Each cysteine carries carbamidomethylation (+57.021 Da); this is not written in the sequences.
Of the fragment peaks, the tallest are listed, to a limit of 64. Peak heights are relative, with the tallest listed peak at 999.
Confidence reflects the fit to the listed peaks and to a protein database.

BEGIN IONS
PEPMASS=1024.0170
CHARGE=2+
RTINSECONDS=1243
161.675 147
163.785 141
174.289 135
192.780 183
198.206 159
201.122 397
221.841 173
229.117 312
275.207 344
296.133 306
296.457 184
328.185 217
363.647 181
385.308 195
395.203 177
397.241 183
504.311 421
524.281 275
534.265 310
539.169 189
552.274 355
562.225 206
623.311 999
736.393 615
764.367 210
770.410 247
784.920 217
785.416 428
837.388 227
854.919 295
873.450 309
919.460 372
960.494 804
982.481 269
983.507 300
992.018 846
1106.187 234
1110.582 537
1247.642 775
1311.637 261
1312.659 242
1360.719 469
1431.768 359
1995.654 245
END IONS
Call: DIVSHAIHKEM[Oxidation]HETQKK (confidence 99%)
Modifications: oxidation on M11
Formula: C87H143N27O28S
Theoretical neutral mass: 2046.0317 Da
Mass error: -6.0 ppm
Bond coverage: 9 of 16
Taxon: Flavobacterium johnsoniae
Order not shown by the fragments: D1-I2, S4-H5, K9-M11, H12-E13, T14-Q15
Annotated peaks: 623.311 -> b6, 992.018 -> p-CH4SO 2+, 1247.642 -> y10-CH4SO, 736.393 -> b7, 1110.582 -> y9-CH4SO, 1360.719 -> y11-CH4SO, 504.311 -> y4, 201.122 -> a2, 1431.768 -> y12-CH4SO, 552.274 -> b5, 275.207 -> y2, 229.117 -> b2, 534.265 -> b5-H2O, 873.450 -> b8, 296.133 -> internal-SHA, 524.281 -> a5, 1311.637 -> y10, 770.410 -> y6, 328.185 -> b3, 395.203 -> internal-HKE

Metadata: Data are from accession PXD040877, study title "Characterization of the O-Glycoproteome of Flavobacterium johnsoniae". Sampled organism(s): Flavobacterium johnsoniae UW101. Sample conditions: strain: UW101; material: soluble fraction; extract: SDS-PAGE gel bands, trypsin digest. The proteins underwent trypsin digestion. The instrument was Orbitrap Fusion Lumos.